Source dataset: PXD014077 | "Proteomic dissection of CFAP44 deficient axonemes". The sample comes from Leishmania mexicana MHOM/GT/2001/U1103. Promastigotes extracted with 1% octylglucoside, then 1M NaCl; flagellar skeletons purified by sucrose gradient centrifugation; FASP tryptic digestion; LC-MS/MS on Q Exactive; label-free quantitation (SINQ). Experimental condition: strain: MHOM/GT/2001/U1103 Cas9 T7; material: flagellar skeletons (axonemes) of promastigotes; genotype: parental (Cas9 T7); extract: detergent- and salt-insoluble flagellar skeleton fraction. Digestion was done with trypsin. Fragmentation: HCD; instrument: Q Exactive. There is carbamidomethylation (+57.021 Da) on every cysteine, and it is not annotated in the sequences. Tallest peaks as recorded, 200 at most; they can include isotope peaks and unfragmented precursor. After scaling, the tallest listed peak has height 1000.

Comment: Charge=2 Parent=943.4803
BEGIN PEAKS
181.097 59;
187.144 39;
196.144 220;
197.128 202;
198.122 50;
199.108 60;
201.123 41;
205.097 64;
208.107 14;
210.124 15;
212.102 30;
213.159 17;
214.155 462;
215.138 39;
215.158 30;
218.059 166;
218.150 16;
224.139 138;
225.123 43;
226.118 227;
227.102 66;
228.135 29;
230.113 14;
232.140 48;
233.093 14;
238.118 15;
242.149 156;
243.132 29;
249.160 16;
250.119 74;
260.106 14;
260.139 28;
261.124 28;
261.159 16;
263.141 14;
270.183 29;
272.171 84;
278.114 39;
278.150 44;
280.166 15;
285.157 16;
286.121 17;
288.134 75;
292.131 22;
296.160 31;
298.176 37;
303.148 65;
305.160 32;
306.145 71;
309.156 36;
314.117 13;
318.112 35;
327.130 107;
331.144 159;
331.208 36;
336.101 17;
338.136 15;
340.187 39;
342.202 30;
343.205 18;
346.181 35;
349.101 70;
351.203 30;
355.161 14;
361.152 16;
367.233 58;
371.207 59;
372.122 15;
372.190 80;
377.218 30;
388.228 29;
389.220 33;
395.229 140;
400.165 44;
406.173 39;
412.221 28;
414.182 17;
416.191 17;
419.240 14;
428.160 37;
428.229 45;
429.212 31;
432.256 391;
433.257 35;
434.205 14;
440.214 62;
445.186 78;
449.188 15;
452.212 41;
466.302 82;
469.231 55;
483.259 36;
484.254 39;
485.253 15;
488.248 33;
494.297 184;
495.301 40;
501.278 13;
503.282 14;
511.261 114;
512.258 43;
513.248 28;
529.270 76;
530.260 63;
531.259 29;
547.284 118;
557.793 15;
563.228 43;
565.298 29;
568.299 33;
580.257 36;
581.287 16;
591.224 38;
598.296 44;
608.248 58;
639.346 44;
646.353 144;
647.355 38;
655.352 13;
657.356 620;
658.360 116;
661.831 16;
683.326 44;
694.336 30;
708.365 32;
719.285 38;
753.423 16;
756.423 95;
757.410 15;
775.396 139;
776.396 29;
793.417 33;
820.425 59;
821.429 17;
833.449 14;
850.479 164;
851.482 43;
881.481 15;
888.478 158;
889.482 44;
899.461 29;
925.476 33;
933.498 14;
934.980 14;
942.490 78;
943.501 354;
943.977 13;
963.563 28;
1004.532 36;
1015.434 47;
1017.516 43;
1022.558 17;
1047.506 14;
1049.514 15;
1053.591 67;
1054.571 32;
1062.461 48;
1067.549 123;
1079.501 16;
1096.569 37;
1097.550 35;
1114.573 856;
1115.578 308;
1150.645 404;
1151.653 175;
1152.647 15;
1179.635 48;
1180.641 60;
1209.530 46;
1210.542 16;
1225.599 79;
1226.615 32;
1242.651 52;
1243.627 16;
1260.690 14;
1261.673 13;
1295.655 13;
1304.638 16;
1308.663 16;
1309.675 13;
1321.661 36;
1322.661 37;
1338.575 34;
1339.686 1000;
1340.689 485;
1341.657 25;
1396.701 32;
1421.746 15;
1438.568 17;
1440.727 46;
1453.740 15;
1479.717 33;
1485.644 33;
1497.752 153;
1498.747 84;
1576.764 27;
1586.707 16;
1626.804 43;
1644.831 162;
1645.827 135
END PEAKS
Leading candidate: QIFGTPQPEIEVDTVGR
Chance of being right: 0.90
Chemical formula: C83H132N22O28; Precursor mass error: -6.4 ppm; Explained intensity: 51%; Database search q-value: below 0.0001; From protein: Cyclic nucleotide-binding domain-containing protein (LMXM_08_29_1040, E9ALW8); Protein positions: 746-762; Protein's organism: Leishmania mexicana; Neutral mass: 1884.946 Da; Order not shown by the fragments: Q1-I2, G16-R17
Peak annotations:
- 181.097: int(TP-H2O)
- 198.122: int(PQ-CO)
- 199.108: int(TP)
- 201.123: int(TV)
- 205.097: int(FG)
- 214.155: a2
- 215.138: int(EI-CO)
- 215.158: a2 isotope
- 224.139: b2-H2O
- 225.123: b2-NH3
- 226.118: int(PQ)
- 227.102: int(PE)
- 232.140: y2
- 242.149: b2
- 243.132: int(EI)
- 261.159: int(IF)
- 288.134: int(FGT-H2O)
- 306.145: int(FGT)
- 331.208: y3
- 340.187: int(PEI)
- 342.202: int(IEV)
- 355.161: int(QPE)
- 371.207: b3-H2O
- 372.190: b3-NH3
- 389.220: b3
- 428.229: b4-H2O
- 429.212: b4-NH3
- 432.256: y4
- 433.257: y4 isotope
- 452.212: int(PQPE)
- 469.231: int(PEIE)
- 529.270: b5-H2O
- 530.260: b5-NH3
- 531.259: b5-NH3 isotope
- 547.284: b5
- 557.793: y10^2+
- 565.298: int(PQPEI)
- 568.299: int(PEIEV)
- 646.353: y6
- 647.355: y6 isotope
- 661.831: y12-NH3^2+
- 683.326: int(PEIEVD)
- 694.336: int(PQPEIE)
- 775.396: y7
- 776.396: y7 isotope
- 888.478: y8
- 889.482: y8 isotope
- 934.980: prec-NH3^2+
- 1017.516: y9
- 1096.569: y10-H2O
- 1097.550: y10-NH3
- 1114.573: y10
- 1115.578: y10 isotope
- 1225.599: y11-NH3
- 1242.651: y11
- 1321.661: b12-H2O
- 1322.661: b12-NH3
- 1339.686: b12
- 1340.689: b12 isotope
- 1440.727: y13
- 1497.752: y14
- 1498.747: y14 isotope
- 1626.804: y15-H2O
- 1644.831: y15
- 1645.827: y15 isotope
Probable second peptide in the scan: CGINYQPPTVVPGGDLAK (2+, m/z 943.48): b2 218.059, y2 218.150, b3 331.144, b4 445.186, y5 503.282, b5 608.248, y7 657.356, y8 756.423, y11 1053.591, y12 1150.645